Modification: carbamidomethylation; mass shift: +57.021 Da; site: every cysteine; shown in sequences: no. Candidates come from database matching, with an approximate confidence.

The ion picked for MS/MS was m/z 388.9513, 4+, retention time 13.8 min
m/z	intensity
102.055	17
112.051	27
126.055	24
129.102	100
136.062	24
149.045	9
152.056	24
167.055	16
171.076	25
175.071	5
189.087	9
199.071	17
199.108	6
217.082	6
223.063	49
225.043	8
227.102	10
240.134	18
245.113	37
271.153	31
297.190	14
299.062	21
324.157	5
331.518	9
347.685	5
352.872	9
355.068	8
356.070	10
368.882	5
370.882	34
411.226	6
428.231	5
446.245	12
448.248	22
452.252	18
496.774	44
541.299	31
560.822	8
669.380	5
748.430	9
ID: ESSEKPPEKPAKPE (prob. 99%)
Modified residues: none; Formula: C67H109N17O25; Calculated mass: 1551.7781 Da; Mass error: -1.3 ppm; Explained intensity: 39%; Bonds covered: 6 of 13; Protein match: Microtubule-associated protein 1A (MAP1A, P78559); Protein's organism: Homo sapiens; Measured neutral mass: 1551.776 Da; Specificity: one end was not made by the enzyme; Stretches of unproven order: E1-S2, S3-E4, P7-K9, P10-K12, P13-E14
Peak identities: {"102.055": "a1", "189.087": "a2", "199.071": "b2-H2O", "217.082": "b2", "227.102": "y2-H2O", "245.113": "y2", "271.153": "y5^2", "297.190": "int(KPA)", "324.157": "int(PPE)", "331.518": "y9^3", "446.245": "y12^3", "448.248": "y8^2", "452.252": "int(EKPP)", "496.774": "y9^2", "541.299": "y5", "560.822": "y10^2"}

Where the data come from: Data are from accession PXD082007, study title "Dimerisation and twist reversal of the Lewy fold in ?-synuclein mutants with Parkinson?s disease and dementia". Taxonomy: Homo sapiens. Sample conditions: material: brain; extract: sarkosyl-insoluble fraction; method: label-free LC-MS/MS, Q Exactive Plus. Proteins were digested with trypsin. Spectra were acquired by HCD fragmentation.